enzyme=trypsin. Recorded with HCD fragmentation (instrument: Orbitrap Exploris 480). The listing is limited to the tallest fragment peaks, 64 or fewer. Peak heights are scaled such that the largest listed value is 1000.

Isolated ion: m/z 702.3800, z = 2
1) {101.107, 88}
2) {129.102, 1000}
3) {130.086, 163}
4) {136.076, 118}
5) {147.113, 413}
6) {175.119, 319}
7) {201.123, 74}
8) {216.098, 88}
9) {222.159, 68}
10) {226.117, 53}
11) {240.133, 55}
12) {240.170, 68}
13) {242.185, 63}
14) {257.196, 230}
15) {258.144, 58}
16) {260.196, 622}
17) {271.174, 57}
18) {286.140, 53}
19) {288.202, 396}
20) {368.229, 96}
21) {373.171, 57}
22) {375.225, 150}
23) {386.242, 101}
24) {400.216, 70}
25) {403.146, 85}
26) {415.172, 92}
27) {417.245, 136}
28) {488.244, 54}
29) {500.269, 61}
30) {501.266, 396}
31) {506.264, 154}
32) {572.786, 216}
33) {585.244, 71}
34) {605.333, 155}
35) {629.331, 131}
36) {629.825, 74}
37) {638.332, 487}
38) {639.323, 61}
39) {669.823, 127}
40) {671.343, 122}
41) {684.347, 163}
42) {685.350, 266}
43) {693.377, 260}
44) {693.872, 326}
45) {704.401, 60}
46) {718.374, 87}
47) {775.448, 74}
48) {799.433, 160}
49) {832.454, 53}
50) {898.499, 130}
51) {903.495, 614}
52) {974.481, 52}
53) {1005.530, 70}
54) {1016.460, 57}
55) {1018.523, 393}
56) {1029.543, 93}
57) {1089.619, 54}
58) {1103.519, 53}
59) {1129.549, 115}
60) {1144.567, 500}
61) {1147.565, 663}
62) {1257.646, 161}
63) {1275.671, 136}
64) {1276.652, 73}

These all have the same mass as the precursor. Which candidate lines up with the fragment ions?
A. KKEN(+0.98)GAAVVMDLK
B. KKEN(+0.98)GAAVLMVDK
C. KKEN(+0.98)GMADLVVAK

A, that is, KKEN(+0.98)GAAVVMDLK. Matched b and y ion counts: 23 for A, 16 for B and 11 for C.

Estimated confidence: 99%
Peak labels: {"y1": 147.113, "y2": 260.196, "y3": 375.225, "y4": 506.264, "y5": 605.333, "y6": 704.401, "y7": 775.448, "y9": 903.495, "y10": 1018.523, "y11": 1147.565, "y12": 1275.671, "y12^2": 638.332, "b2": 257.196, "b3": 386.242, "b4": 501.266, "b6": 629.331, "b8": 799.433, "b8^2": 400.216, "b9": 898.499, "b10": 1029.543, "b11": 1144.567, "b11^2": 572.786, "b12": 1257.646, "y1-H2O": 129.102, "y1-NH3": 130.086, "y2-H2O": 242.185, "y11-H2O": 1129.549, "y12-NH3^2": 629.825, "b2-NH3": 240.170, "b3-H2O": 368.229, "a1": 101.107, "parent-H2O^2": 693.377, "parent-NH3^2": 693.872, "internal KE-H2O": 240.133, "internal KE": 258.144, "internal KEN(+0.98)": 373.171}